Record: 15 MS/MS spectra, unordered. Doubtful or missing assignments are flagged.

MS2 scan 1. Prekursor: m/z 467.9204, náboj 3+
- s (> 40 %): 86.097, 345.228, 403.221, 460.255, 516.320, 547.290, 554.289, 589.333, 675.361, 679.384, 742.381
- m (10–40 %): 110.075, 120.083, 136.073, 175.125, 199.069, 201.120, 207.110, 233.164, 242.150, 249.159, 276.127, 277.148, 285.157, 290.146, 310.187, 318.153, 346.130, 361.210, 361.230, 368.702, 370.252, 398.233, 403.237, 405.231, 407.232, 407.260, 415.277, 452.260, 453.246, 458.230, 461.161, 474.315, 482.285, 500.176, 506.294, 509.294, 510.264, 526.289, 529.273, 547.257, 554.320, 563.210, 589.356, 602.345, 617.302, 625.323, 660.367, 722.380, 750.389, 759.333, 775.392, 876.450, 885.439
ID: IGNLQTDLSDGLR
Posterior probability: 90%
Molecular formula: C58H100N18O22; Measured neutral mass: 1400.739 Da
Fragment matches:
y3: 345.228
y4: 460.255
y5: 547.290
y6: 660.367
y7: 775.392
y8: 876.450
b3: 285.157
b4: 398.233
b5: 526.289
b7: 742.381
y5-H2O: 529.273
int(LQTD): 458.230
immonium L/I: 86.097

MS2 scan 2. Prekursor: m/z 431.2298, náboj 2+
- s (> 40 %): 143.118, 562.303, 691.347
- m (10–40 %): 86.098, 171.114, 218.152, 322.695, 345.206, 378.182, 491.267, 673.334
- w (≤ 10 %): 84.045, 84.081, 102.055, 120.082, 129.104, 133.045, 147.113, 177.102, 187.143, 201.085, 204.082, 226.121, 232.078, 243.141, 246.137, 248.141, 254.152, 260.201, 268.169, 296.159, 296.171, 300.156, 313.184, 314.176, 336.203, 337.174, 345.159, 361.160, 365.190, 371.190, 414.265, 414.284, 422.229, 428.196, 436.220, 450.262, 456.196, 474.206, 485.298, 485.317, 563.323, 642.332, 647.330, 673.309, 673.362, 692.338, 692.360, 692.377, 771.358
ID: GLEAIC[+57.0215]AK
Posterior probability: 99%
Molecular formula: C36H64N10O12S; Measured neutral mass: 860.445 Da
Fragment matches:
y1: 147.113
y2: 218.152
y3: 378.182
y4: 491.267
y4++: 246.137
y5: 562.303
y6: 691.347
b2: 171.114
b3: 300.156
b4: 371.190
y1-H2O: 129.104
y6-H2O: 673.334
y6-H2O++: 337.174
a2: 143.118
precursor-H2O++: 422.229
int(C[+57.0215]A-CO): 204.082
int(C[+57.0215]A): 232.078
int(AIC[+57.0215]): 345.159
int(EAIC[+57.0215]): 474.206
immonium E-H2O: 84.045
immonium K-NH3: 84.081
immonium L/I: 86.098
immonium E: 102.055
immonium C(cam): 133.045

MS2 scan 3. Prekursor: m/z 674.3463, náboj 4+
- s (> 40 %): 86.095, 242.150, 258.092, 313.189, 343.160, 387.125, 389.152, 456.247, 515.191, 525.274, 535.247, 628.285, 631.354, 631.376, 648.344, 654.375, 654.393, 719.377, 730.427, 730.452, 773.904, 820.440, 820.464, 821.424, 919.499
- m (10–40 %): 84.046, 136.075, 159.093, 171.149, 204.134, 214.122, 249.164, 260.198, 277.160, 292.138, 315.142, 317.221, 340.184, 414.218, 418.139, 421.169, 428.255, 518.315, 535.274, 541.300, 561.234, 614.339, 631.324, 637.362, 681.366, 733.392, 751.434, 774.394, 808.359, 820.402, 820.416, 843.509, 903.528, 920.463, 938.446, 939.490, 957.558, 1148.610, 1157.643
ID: YLLQYQEPIPC[+57.0215]EQLVTALC[+57.0215]DIK
Posterior probability: 90%
Molecular formula: C121H192N28O37S2; Measured neutral mass: 2693.356 Da
Fragment matches:
y2: 260.198
y4: 535.247
y5: 648.344
y6: 719.377
y7: 820.416
y8: 919.499
y13++: 773.904
b2: 277.160
b5: 681.366
b7: 938.446
b9: 1148.610
y5-NH3: 631.324
y14-H2O++: 821.424
b7-H2O: 920.463
a2: 249.164
int(LC[+57.0215]D): 389.152
int(C[+57.0215]EQ): 418.139
immonium E-H2O: 84.046
immonium L/I: 86.095
immonium Y: 136.075

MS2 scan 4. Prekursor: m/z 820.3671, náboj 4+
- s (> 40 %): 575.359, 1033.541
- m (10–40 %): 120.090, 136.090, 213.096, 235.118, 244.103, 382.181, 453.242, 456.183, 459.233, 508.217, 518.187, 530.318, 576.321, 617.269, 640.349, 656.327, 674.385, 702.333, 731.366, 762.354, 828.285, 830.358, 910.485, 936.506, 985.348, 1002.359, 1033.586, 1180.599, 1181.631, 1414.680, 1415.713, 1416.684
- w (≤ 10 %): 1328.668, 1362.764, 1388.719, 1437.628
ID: SSPDENENEVEDSADFVSFFPDFVWTLR
Posterior probability: 60%
Measured neutral mass: 3277.439 Da
Fragment matches:
y7: 936.506
y8: 1033.541
y9: 1180.599
b9: 1002.359
y2-NH3++: 136.090
y24-H2O++: 1437.628
b9-NH3: 985.348

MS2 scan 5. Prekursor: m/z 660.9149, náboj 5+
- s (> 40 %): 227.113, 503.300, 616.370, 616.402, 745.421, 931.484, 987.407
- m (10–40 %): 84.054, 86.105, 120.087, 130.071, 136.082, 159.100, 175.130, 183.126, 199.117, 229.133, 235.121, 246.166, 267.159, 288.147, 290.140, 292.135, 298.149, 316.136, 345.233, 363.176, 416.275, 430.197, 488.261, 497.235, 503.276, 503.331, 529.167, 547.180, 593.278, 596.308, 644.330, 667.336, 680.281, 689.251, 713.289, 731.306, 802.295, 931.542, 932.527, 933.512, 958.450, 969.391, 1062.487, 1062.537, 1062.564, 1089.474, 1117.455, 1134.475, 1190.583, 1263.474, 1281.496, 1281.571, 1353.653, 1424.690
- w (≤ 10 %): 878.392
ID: LSGGDDDAAGQFFPEAAQVAYQMWELSAVAR
Posterior probability: 90%
Molecular formula: C146H214N38O48S; Measured neutral mass: 3299.538 Da
Fragment matches:
y5: 503.300
y6: 616.370
y7: 745.421
y8: 931.484
y9: 1062.537
y10: 1190.583
y11: 1353.653
y12: 1424.690
b5: 430.197
b11: 987.407
b12: 1134.475
y2-NH3: 229.133
b11-H2O: 969.391
b12-NH3: 1117.455
int(PEAAQ): 497.235

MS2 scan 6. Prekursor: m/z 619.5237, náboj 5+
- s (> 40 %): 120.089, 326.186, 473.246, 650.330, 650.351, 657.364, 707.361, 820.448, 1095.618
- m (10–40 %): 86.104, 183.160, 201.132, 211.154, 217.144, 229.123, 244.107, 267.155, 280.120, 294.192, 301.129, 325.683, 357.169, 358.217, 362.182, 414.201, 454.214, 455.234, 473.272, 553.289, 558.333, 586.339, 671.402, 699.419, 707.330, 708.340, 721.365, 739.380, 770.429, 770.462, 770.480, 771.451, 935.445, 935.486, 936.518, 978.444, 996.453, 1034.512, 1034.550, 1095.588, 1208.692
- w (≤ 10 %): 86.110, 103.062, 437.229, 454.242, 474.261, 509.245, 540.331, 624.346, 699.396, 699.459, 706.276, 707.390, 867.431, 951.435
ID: LPFLDIAPLDIGGADQEFFVDIGPVC[+57.0215]FK
Posterior probability: 90%
Molecular formula: C146H217N31O41S; Measured neutral mass: 3092.582 Da
Fragment matches:
y3: 454.214
y4: 553.289
y5: 650.330
y6: 707.361
y7: 820.448
y8: 935.486
y9: 1034.550
b3: 358.217
b5: 586.339
b6: 699.419
b7: 770.462
b10: 1095.618
b11: 1208.692
a5: 558.333
int(PFLD): 473.246
int(FFVD): 509.245
int(PFLDIA): 657.364

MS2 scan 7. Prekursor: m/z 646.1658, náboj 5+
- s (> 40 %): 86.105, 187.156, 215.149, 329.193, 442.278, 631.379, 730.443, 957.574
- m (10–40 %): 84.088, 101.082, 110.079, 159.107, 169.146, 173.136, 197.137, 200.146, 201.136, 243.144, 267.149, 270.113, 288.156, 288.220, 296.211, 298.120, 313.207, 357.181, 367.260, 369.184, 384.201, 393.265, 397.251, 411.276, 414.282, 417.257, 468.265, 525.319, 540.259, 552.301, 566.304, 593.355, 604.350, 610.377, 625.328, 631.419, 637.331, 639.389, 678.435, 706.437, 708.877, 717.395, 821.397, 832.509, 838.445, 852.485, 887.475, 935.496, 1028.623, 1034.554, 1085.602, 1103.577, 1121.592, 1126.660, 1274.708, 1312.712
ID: SLAHLALNDVSLQALPGDVGNLANLVTLELR
Posterior probability: 90%
Molecular formula: C142H240N40O45; Measured neutral mass: 3225.793 Da
Fragment matches:
y5: 631.379
y6: 730.443
y8: 957.574
y9: 1028.623
b7: 706.437
b9: 935.496
b10: 1034.554
b11: 1121.592
b14++: 717.395
b11-H2O: 1103.577
b11-H2O++: 552.301
b14-NH3++: 708.877
a7: 678.435

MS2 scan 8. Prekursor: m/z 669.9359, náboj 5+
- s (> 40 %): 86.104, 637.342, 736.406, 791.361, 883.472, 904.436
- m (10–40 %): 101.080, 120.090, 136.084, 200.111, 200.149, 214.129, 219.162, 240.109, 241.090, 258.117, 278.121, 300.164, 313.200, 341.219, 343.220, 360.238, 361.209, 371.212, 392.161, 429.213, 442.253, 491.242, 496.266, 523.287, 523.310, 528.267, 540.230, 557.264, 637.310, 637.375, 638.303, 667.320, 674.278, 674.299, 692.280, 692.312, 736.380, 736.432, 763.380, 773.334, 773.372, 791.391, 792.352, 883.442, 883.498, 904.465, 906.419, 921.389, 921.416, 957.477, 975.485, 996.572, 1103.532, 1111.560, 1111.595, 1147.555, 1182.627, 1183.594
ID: KSEMESVLAQLDNYGQQELADLFVNYNVK
Posterior probability: 90%
Molecular formula: C147H229N37O50S; Measured neutral mass: 3344.643 Da
Fragment matches:
y4: 523.287
y5: 637.342
y6: 736.406
y7: 883.472
y9: 1111.595
y10: 1182.627
b6: 692.280
b7: 791.361
b8: 904.436
b9: 975.485
b10: 1103.532
b6-H2O: 674.278
b7-H2O: 773.334
b9-H2O: 957.477
int(NYN): 392.161

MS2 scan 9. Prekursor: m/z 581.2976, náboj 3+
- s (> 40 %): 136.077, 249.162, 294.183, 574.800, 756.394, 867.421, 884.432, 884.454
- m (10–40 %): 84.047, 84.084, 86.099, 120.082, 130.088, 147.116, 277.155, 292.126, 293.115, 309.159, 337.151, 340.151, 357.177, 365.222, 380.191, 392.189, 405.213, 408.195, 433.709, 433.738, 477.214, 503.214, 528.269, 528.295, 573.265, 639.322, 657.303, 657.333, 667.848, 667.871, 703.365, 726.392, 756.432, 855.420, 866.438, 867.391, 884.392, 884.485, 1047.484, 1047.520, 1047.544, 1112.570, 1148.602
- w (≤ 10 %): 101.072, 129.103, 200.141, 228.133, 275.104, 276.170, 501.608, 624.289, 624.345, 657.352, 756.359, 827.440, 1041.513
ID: [-17.0265]-QAGPASVPLRTEEEFK
Posterior probability: 90%
Molecular formula: C77H120N20O26; Measured neutral mass: 1740.871 Da
Fragment matches:
y1: 147.116
y2: 294.183
y9: 1148.602
y9++: 574.800
y10++: 624.345
y11++: 667.848
y12++: 703.365
b4: 337.151
b5: 408.195
y1-H2O: 129.103
y1-NH3: 130.088
y2-NH3: 277.155
y3-H2O: 405.213
b6-H2O: 477.214
a4: 309.159
immonium L/I: 86.099
immonium Q: 101.072
immonium F: 120.082

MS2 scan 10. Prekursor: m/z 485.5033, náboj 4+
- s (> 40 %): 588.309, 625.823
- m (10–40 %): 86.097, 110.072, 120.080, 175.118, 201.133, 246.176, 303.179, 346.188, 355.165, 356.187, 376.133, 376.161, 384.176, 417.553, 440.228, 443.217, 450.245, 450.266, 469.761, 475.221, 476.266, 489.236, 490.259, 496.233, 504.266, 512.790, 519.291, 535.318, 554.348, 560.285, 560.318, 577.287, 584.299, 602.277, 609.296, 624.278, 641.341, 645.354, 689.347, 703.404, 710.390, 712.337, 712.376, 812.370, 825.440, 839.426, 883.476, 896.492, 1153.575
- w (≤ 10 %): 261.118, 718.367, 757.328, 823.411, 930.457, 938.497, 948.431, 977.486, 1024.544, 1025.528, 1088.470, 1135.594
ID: LPYDVTPEQALAHEEVK
Posterior probability: 99%
Molecular formula: C87H135N21O29; Measured neutral mass: 1937.984 Da
Fragment matches:
y4: 504.266
y6: 712.376
y7: 825.440
y8: 896.492
y9: 1024.544
y10: 1153.575
y10++: 577.287
y11++: 625.823
y11+++: 417.553
y16+++: 609.296
b4: 489.236
b5: 588.309
b6: 689.347
b13++: 718.367
y8-NH3++: 440.228
y10-H2O: 1135.594
int(PYDV): 475.221
immonium L/I: 86.097
immonium H: 110.072

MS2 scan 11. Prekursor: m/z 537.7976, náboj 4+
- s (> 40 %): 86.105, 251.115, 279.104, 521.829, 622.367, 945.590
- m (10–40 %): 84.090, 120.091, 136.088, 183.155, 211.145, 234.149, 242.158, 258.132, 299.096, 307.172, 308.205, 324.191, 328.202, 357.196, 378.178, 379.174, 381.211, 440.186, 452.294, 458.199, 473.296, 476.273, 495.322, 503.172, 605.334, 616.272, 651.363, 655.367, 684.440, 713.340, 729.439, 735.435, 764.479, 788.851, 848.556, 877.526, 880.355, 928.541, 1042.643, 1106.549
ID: DYVLDC[+57.0215]NILPPLLQLFSK
Posterior probability: 90%
Molecular formula: C100H158N22O28S; Measured neutral mass: 2147.161 Da
Fragment matches:
y2: 234.149
y3: 381.211
y5: 622.367
y6: 735.435
y8: 945.590
y8++: 473.296
y9: 1042.643
y9++: 521.829
b2: 279.104
b3: 378.178
b7: 880.355
b9: 1106.549
y5-NH3: 605.334
y8-NH3: 928.541
int(PLLQ): 452.294

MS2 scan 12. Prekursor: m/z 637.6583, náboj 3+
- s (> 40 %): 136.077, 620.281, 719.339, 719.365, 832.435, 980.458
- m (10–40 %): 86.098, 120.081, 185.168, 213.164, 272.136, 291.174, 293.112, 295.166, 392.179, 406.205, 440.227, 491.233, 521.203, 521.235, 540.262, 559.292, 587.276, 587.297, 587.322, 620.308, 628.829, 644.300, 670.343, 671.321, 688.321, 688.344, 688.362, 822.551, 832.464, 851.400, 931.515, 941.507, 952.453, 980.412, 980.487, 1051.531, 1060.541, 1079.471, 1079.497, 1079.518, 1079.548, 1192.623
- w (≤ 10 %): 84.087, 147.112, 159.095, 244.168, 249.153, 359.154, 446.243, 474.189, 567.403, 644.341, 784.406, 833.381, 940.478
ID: RDPAFTYEVIVVDDGSK
Posterior probability: 99%
Molecular formula: C85H131N21O29; Measured neutral mass: 1909.953 Da
Fragment matches:
y1: 147.112
y6: 620.281
y7: 719.365
y8: 832.435
y9: 931.515
y10: 1060.541
b2: 272.136
b4: 440.227
b5: 587.297
b6: 688.344
b7: 851.400
b8: 980.458
b9: 1079.518
b9++: 540.262
b10: 1192.623
b6-H2O: 670.343
b6-NH3: 671.321
b7-H2O: 833.381
a8: 952.453
a9: 1051.531
int(YE): 293.112
int(YEV): 392.179
immonium L/I: 86.098
immonium F: 120.081
immonium Y: 136.077

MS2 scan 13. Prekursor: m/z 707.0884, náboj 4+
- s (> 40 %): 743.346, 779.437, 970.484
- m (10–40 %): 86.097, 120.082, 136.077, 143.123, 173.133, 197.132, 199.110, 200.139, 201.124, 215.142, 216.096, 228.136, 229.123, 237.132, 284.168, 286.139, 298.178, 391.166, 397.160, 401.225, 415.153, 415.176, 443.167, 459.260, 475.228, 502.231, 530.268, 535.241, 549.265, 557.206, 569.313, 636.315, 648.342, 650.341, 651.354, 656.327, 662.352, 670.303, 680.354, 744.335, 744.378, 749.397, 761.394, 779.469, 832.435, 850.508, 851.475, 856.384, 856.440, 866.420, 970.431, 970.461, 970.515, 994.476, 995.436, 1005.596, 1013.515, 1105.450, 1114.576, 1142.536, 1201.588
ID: VEGDTC[+57.0215]SLNEFTITGSTYAPIGEVHK
Posterior probability: 90%
Molecular formula: C122H189N31O44S; Measured neutral mass: 2824.324 Da
Fragment matches:
y2: 284.168
y5: 569.313
y6+++: 228.136
y7: 779.437
y10: 1114.576
y13++: 680.354
y24+++: 866.420
b3: 286.139
b10: 1105.450
a2: 201.124
immonium L/I: 86.097
immonium F: 120.082
immonium Y: 136.077

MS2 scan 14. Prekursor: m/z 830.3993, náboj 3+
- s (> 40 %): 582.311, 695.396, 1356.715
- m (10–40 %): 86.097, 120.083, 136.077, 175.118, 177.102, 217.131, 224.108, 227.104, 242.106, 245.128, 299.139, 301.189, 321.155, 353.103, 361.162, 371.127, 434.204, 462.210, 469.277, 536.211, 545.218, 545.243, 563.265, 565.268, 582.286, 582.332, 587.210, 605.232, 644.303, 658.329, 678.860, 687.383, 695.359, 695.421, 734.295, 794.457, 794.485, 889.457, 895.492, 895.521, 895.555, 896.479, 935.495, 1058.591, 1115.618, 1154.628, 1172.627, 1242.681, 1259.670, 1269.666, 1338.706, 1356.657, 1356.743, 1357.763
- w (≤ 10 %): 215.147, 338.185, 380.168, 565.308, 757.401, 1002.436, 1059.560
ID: EDGSFSFYSLPSGGYTVIPFYR
Posterior probability: 90%
Molecular formula: C118H161N25O35; Measured neutral mass: 2488.176 Da
Fragment matches:
y1: 175.118
y2: 338.185
y4: 582.311
y5: 695.396
y6: 794.457
y7: 895.521
y8: 1058.591
y9: 1115.618
y10: 1172.627
y11: 1259.670
y12: 1356.715
y12++: 678.860
b5: 536.211
y2-NH3: 321.155
y10-H2O: 1154.628
y12-H2O: 1338.706
b4-H2O: 371.127
b6-H2O: 605.232
int(PSGG): 299.139
int(FSFY): 545.243
immonium L/I: 86.097
immonium F: 120.083
immonium Y: 136.077

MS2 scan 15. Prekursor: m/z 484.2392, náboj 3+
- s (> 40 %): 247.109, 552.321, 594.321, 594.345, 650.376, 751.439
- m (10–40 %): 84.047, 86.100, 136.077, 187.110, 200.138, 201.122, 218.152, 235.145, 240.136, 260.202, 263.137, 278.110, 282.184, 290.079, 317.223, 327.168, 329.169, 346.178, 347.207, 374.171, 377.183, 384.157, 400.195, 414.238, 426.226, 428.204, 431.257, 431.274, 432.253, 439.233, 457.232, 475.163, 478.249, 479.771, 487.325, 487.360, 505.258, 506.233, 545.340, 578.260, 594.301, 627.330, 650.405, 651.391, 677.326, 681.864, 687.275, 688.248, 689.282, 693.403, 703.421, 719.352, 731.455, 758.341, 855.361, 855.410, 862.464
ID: ANC[+57.0215]EPQTYGIGLK
Posterior probability: 95%
Molecular formula: C62H99N17O21S; Measured neutral mass: 1449.696 Da
Fragment matches:
y2: 260.202
y3: 317.223
y5: 487.325
y6: 650.376
y7: 751.439
b4: 475.163
y8-NH3: 862.464
y9-H2O++: 479.771
int(PQT): 327.168
immonium L/I: 86.100
immonium Y: 136.077

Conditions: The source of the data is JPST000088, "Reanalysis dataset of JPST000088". Sample organism: Homo sapiens. Raw data were re-searched with three search engines and a combined score under target-decoy FDR control. Runs are repeated analyses of the same fibroblast line, with no experimental groups. Proteins were digested with trypsin. Instrument for these spectra: TripleTOF 5600.